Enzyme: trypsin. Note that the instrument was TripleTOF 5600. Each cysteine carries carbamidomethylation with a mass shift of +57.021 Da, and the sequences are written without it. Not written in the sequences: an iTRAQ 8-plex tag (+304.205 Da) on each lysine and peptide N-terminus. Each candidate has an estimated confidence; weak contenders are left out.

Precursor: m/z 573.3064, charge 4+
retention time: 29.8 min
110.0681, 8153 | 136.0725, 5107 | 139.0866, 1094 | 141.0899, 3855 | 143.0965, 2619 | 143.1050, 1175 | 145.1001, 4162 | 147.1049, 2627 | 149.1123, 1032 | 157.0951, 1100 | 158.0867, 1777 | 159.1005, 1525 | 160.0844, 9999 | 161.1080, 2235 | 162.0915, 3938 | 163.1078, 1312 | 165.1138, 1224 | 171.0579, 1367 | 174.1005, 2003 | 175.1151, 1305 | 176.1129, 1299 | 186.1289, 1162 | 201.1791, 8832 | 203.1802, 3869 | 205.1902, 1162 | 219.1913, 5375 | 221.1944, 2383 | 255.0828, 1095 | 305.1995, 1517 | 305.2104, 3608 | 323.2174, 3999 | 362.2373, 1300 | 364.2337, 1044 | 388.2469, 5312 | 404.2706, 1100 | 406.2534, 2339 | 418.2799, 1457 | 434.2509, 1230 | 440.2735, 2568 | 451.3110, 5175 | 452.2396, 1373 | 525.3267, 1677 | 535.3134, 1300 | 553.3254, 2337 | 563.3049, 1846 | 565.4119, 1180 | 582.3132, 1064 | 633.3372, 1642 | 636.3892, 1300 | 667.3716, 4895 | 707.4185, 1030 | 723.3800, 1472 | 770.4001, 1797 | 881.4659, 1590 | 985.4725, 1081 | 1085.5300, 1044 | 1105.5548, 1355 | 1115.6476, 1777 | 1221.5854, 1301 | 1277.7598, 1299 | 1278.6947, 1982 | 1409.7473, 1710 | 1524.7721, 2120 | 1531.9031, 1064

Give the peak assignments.
y1 +K: 451.31
y6: 1115.65
y7 +Y: 1278.69
y8 +M: 1409.75
y9 +D: 1524.77
b1 +T: 406.25
b2 +F: 553.33
b3 +N: 667.37
b5 +VD: 881.47
y3-17^2+: 364.23
b2-18: 535.31
a2: 525.33
intact tag: 305.21

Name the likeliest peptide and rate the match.
TFNVDMYEEIHRK
Est. probability: 0.99